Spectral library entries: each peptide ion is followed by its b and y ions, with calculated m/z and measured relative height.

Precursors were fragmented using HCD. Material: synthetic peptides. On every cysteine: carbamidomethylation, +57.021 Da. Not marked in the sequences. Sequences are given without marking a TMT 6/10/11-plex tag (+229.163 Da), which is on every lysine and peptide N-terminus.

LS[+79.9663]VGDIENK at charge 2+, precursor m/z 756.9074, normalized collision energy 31
343.25 100 b1
376.28 79 y1
490.32 64 y2
510.25 14 b2
619.36 36 y3
666.34 4 b4
732.45 91 y4
781.37 19 b5
847.47 13 y5
894.45 3 b6
904.49 47 y6
1003.56 34 y7
1023.50 4 b7
1170.56 3 y8

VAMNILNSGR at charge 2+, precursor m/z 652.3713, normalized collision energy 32
175.12 27 y1
232.14 4 y2
319.17 8 y3
329.24 60 b1
400.28 29 b2
433.22 8 y4
531.32 20 b3
546.30 13 y5
645.36 56 b4
659.38 8 y6
758.44 58 b5
773.43 19 y7
871.53 34 b6
904.47 28 y8
975.50 100 y9
985.57 18 b7
1072.60 5 b8
1129.62 13 b9

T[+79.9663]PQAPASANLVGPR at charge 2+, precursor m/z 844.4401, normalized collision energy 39
175.12 15 y1
272.17 7 y2
329.19 16 y3
411.18 45 b1
428.26 9 y4
491.28 4 y10^2
541.35 5 y5
636.30 8 b3
655.39 6 y6
707.33 6 b4
726.43 8 y7
813.46 9 y8
884.49 9 y9
981.55 88 y10
1052.58 31 y11
1180.64 17 y12
1277.70 100 y13

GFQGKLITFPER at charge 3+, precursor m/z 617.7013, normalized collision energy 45
175.12 100 y1
287.19 18 b1
304.16 2 y2
401.21 23 y3
434.26 17 b2
488.80 44 b5^2
545.34 33 b6^2
548.28 12 y4
562.32 14 b3
601.89 21 b7^2
619.34 10 b4
645.39 2 y9^2
649.33 15 y5
652.41 11 b8^2
725.94 2 b9^2
762.41 11 y6
875.50 10 y7

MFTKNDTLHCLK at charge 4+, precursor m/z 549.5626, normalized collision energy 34
325.20 8 y3^2
361.21 4 b1
376.28 40 y1
393.73 52 y4^2
450.27 1 y5^2
483.80 10 b4^2
489.36 54 y2
500.79 10 y6^2
508.28 3 b2
516.29 18 b9^3
540.82 8 b5^2
569.63 13 b10^3
598.33 75 b6^2
607.32 4 b11^3
612.35 3 y11^3
648.85 77 b7^2
649.39 99 y3
705.40 100 b8^2
773.93 10 b9^2
786.45 13 y4

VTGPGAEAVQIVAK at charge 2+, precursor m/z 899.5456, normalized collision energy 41
329.24 100 b1
376.28 71 y1
430.29 55 b2
447.31 78 y2
487.31 50 b3
546.38 52 y3
584.36 4 b4
641.38 38 b5
659.47 26 y4
712.42 41 b6
787.52 25 y5
841.46 67 b7
886.59 11 y6
912.50 70 b8
957.63 9 y7
1011.57 37 b9
1086.67 4 y8
1139.63 32 b10
1157.71 2 y9
1214.73 2 y10
1252.71 9 b11
1311.78 4 y11
1351.78 4 b12
1368.80 2 y12
1469.85 3 y13

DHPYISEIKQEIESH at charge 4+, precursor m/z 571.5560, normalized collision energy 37
156.08 49 y1
241.63 7 b2^2
243.11 25 y2
290.16 8 b3^2
345.20 32 b1
371.69 27 b4^2
372.15 8 y3
428.23 10 b5^2
471.75 4 b6^2
482.26 100 b2
485.24 5 y4
514.63 8 b9^3
536.27 6 b7^2
550.30 6 y7^2
557.32 3 b10^3
592.81 2 b8^2
600.33 7 b11^3
601.32 4 y13^3
606.84 7 y8^2
671.36 4 y9^2
714.88 27 y10^2
742.37 6 b4
771.42 21 y11^2
852.95 8 y12^2
899.99 3 b11^2
1099.59 2 y7

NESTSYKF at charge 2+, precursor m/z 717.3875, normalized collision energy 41
344.21 92 b1
473.26 100 b2
523.34 62 y2
560.29 62 b3
634.85 6 b7^2
661.34 51 b4
686.41 29 y3
748.37 58 b5
773.44 33 y4
874.49 15 y5
911.43 25 b6
961.52 21 y6
1090.56 8 y7

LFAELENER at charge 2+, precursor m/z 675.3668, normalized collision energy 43
175.12 100 y1
304.16 14 y2
343.25 66 b1
418.20 36 y3
490.32 33 b2
547.25 6 y4
561.36 28 b3
660.33 22 y5
690.40 65 b4
789.37 5 y6
803.49 16 b5
860.41 10 y7
932.53 10 b6
1007.48 20 y8
1046.57 3 b7

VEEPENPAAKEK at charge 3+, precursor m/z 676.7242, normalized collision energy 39
329.24 50 b1
376.28 40 y1
431.79 12 y3^2
458.28 55 b2
467.31 20 y4^2
502.83 4 y5^2
505.32 31 y2
551.36 87 y6^2
587.32 100 b3
608.38 27 y7^2
672.90 5 y8^2
684.38 7 b4
721.42 60 y9^2
762.43 10 b10^2
785.95 10 y10^2
813.42 31 b5
826.95 10 b11^2
850.47 16 y11^2
862.58 16 y3
927.46 47 b6
933.61 21 y4
1004.65 8 y5
1024.51 2 b7
1095.55 5 b8
1101.70 22 y6
1166.59 3 b9
1215.75 4 y7
1441.84 3 y9

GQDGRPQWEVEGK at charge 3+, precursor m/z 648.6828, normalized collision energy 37
287.19 5 b1
372.20 20 b5^2
376.28 10 y1
415.25 9 b2
420.73 1 b6^2
433.30 38 y2
484.76 4 b7^2
530.28 73 b3
562.34 33 y3
577.80 2 b8^2
587.30 6 b4
601.32 5 y8^2
642.32 19 b9^2
661.41 33 y4
691.85 5 b10^2
707.89 100 y10^2
743.40 5 b5
756.38 17 b11^2
765.40 5 y11^2
784.89 4 b12^2
790.45 19 y5
829.43 3 y12^2
840.45 1 b6
968.51 1 b7
976.53 15 y6
1104.59 1 y7
1201.64 18 y8
1283.63 3 b9
1511.74 2 b11